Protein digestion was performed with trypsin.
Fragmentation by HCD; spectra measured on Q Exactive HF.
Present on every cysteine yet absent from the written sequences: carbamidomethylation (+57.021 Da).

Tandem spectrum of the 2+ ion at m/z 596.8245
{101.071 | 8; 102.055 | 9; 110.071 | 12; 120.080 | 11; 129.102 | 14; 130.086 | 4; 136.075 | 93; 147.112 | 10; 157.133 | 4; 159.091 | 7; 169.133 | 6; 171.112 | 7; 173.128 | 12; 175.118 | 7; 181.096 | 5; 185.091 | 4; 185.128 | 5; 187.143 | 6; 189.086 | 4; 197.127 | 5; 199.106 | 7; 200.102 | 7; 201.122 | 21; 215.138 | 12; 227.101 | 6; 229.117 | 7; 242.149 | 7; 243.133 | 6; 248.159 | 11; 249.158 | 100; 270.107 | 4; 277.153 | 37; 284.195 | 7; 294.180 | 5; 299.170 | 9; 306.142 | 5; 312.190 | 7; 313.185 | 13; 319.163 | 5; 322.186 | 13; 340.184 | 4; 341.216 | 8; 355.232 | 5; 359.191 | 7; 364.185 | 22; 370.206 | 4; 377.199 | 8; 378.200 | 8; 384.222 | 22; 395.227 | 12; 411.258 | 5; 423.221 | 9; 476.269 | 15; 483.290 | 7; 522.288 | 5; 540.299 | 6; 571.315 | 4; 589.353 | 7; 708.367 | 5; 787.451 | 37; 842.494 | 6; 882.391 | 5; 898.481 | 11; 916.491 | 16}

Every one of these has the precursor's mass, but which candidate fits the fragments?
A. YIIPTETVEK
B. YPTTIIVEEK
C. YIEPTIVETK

Selected: C, YIEPTIVETK. How many b and y ions does each candidate match? 4 for A, 1 for B and 8 for C.

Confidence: 99%
What each peak is:
a2 249.158
imm. Y 136.075
b2 277.153
y7 787.451
int. VE-28 201.122
y8 916.491
y4 476.269
y1-18 129.102
int. TI 215.138
y8-18 898.481
y2 248.159
y1 147.112
imm. E 102.055
a3 378.200
y3 377.199
int. PT 199.106
y3-18 359.191
int. VE 229.117
int. PTI 312.190
y5 589.353
int. PT-28 171.112
int. PTIVE 540.299
int. EP 227.101
int. TI-28 187.143
int. IE 243.133
int. PTIV 411.258
int. PT-18 181.096
int. TI-18 197.127
int. PTI-18 294.180
int. IEP 340.184
y1-17 130.086